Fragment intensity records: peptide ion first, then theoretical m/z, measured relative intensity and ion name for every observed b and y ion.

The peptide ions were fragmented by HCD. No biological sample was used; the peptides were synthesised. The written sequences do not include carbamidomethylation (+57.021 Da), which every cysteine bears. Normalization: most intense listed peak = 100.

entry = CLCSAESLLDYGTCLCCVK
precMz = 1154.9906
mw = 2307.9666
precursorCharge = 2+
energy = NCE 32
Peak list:
274.122 ... 65 <b2>
406.212 ... 20 <y3>
434.153 ... 73 <b3>
566.242 ... 52 <y4>
679.327 ... 17 <y5>
839.357 ... 39 <y6>
940.405 ... 24 <y7>
997.426 ... 87 <y8>
1160.490 ... 93 <y9>
1275.517 ... 96 <y10>
1388.601 ... 100 <y11>
1588.717 ... 44 <y13>
1717.759 ... 17 <y14>

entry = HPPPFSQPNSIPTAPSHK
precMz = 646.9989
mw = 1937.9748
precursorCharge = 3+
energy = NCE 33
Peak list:
147.113 ... 4 <y1>
215.116 ... 2 <b4++>
235.119 ... 14 <b2>
270.150 ... 1 <y5++>
284.172 ... 8 <y2>
332.166 ... 4 <b6++>
332.172 ... 4 <b3>
369.201 ... 18 <y7++>
371.204 ... 2 <y3>
429.224 ... 3 <b4>
468.257 ... 30 <y4>
469.259 ... 6 <y9++>
501.743 ... 1 <b9++>
539.294 ... 11 <y5>
545.259 ... 7 <b10++>
574.807 ... 2 <y11++>
576.293 ... 8 <b5>
640.341 ... 10 <y6>
650.328 ... 4 <b12++>
663.325 ... 5 <b6>
737.394 ... 100 <y7>
791.383 ... 38 <b7>
850.478 ... 4 <y8>
937.510 ... 6 <y9>
1002.479 ... 1 <b9>
1051.553 ... 1 <y10>
1089.511 ... 11 <b10>
1148.606 ... 5 <y11>
1202.595 ... 2 <b11>

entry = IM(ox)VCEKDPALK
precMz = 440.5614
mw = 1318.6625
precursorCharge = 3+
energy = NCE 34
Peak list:
147.113 ... 37 <y1>
214.647 ... 6 <y4++>
260.197 ... 29 <y2>
261.127 ... 14 <b2>
331.234 ... 9 <y3>
336.208 ... 1 <y6++>
360.195 ... 4 <b3>
428.287 ... 100 <y4>
446.699 ... 5 <b7++>
480.745 ... 13 <y8++>
495.225 ... 2 <b8++>
520.226 ... 1 <b4>
530.279 ... 9 <y9++>
543.314 ... 9 <y5>
603.797 ... 8 <y10++>
649.268 ... 1 <b5>
671.409 ... 8 <y6>
800.451 ... 7 <y7>
892.390 ... 3 <b7>
960.482 ... 15 <y8>
1059.550 ... 1 <y9>
1060.480 ... 2 <b9>

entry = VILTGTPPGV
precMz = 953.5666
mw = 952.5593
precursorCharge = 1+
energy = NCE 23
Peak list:
213.160 ... 1 <b2>
272.160 ... 1 <y3>
326.244 ... 1 <b3>
369.213 ... 100 <y4>
427.292 ... 1 <b4>
470.261 ... 3 <y5>
484.313 ... 1 <b5>
527.282 ... 2 <y6>
585.361 ... 5 <b6>
628.330 ... 3 <y7>
682.413 ... 2 <b7>
741.414 ... 3 <y8>
779.466 ... 1 <b8>
836.488 ... 1 <b9>
854.498 ... 1 <y9>

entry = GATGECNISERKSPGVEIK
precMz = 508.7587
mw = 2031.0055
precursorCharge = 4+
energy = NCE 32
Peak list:
129.066 ... 22 <b2>
147.113 ... 25 <y1>
230.114 ... 7 <b3>
260.197 ... 41 <y2>
287.135 ... 2 <b4>
321.695 ... 15 <y6++>
338.542 ... 2 <y9+++>
365.211 ... 2 <y7++>
389.239 ... 4 <y3>
410.566 ... 5 <y11+++>
448.261 ... 2 <y12+++>
488.308 ... 2 <y4>
507.309 ... 5 <y9++>
539.619 ... 25 <y14+++>
545.329 ... 10 <y5>
571.830 ... 9 <y10++>
582.633 ... 11 <y15+++>
601.640 ... 39 <y16+++>
615.346 ... 100 <y11++>
629.307 ... 9 <b18+++>
635.323 ... 20 <y17+++>
642.382 ... 23 <y6>
671.888 ... 23 <y12++>
728.910 ... 36 <y13++>
729.414 ... 30 <y7>
772.860 ... 4 <b15++>
808.925 ... 46 <y14++>
857.509 ... 1 <y8>
873.446 ... 11 <y15++>
901.957 ... 13 <y16++>